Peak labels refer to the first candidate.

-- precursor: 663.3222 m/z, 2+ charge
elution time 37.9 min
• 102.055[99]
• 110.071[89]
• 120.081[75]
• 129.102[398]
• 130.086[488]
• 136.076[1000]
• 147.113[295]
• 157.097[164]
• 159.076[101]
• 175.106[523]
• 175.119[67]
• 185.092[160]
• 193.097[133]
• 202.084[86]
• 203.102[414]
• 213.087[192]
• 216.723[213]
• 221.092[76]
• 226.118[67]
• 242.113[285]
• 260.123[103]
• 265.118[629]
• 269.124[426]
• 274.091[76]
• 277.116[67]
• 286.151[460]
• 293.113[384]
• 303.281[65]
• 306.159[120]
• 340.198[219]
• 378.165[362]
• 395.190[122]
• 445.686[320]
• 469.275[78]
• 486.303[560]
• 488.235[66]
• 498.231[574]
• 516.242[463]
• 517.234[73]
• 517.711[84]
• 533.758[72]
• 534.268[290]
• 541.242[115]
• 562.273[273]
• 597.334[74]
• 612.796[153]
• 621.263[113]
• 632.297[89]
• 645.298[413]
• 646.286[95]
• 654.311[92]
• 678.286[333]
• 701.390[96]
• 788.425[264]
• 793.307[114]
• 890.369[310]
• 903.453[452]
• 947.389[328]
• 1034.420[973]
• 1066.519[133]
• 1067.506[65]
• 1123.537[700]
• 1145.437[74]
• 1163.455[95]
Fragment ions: 147.113 (y1), 486.303 (y4), 701.390 (y6), 788.425 (y7), 903.453 (y8), 1066.519 (y9), 533.758 (y9(2+)), 1123.537 (y10), 562.273 (y10(2+)), 612.796 (y11(2+)), 203.102 (b2), 260.123 (b3), 129.102 (y1-H2O), 130.086 (y1-NH3), 469.275 (y4-NH3), 597.334 (y5-NH3), 185.092 (b2-H2O), 242.113 (b3-H2O), 175.106 (a2), 654.311 (prec-H2O(2+)), 159.076 (int(TG)), 193.097 (int(GY-CO)), 221.092 (int(GY)), 226.118 (int(QP)), 340.198 (int(PNK)), 136.076 (Imm-Y)
Possible identities:
1) TTGYDSSQPNKK - confident
PTMs: none
Error: +3.0 ppm
Bond coverage: 8 of 11
Protein match: Glucose 1,6-bisphosphate synthase (PGM2L1, Q6PCE3)
Observed mass: 1324.630 Da
Residues whose order the peaks leave open: S7-Q8, P9-K11

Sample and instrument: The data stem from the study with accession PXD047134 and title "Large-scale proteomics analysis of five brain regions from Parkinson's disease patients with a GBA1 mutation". Taxon: Homo sapiens. Conditions of this sample: material: brain tissue; clinical group: idiopathic Parkinson's disease. Peptides were generated by digestion with trypsin. Spectra were recorded on Q Exactive HF using HCD fragmentation.